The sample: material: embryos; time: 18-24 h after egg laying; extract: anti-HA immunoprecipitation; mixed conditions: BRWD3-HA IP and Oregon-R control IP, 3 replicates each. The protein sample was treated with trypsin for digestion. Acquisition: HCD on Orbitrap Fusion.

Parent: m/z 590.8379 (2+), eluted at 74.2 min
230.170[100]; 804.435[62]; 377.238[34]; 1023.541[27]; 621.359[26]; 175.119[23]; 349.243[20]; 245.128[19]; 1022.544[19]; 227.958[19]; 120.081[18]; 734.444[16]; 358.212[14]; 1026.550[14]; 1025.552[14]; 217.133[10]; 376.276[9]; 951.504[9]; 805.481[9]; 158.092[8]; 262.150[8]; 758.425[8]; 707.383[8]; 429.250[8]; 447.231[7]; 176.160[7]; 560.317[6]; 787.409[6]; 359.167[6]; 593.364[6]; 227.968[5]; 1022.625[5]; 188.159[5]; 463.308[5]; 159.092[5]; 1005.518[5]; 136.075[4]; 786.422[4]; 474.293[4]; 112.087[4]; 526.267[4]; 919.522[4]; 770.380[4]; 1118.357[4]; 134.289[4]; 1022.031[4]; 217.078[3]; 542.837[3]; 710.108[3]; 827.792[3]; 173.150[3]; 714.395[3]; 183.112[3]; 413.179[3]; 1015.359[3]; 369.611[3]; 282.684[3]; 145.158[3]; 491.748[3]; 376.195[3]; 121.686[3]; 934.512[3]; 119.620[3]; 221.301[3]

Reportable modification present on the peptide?
Yes. Modification entry: a TMT 6/10/11-plex tag on the N-terminus.

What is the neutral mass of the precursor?
Multiplying (m/z − 1.00728) by 2 gives a neutral mass of 1179.661 Da.

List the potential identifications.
{"(tmt)-FPFLANSR": "near certain"}

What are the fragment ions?
y(1) +R 175.119
y(2) +S 262.150
y(3) +N 376.195
y(4) +A 447.231
y(5) +L 560.317
y(6) +F 707.383
y(7) +P 804.435
b(1) +(tmt)-F 377.238
b(2) +P 474.293
b(3) +F 621.359
b(4) +L 734.444
b(5) +A 805.481
b(6) +N 919.522
y(1)-NH3 158.092
y(3)-NH3 359.167
y(7)-H2O 786.422
y(7)-NH3 787.409
a(1) 349.243
a(3) 593.364
int. PF-CO 217.133
int. PF 245.128
int. PFL 358.212
int. PFLA 429.250
immonium R-NH3 112.087
immonium F 120.081
cleaved tag 230.170

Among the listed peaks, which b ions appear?
b1, b2, b3, b4, b5 and b6.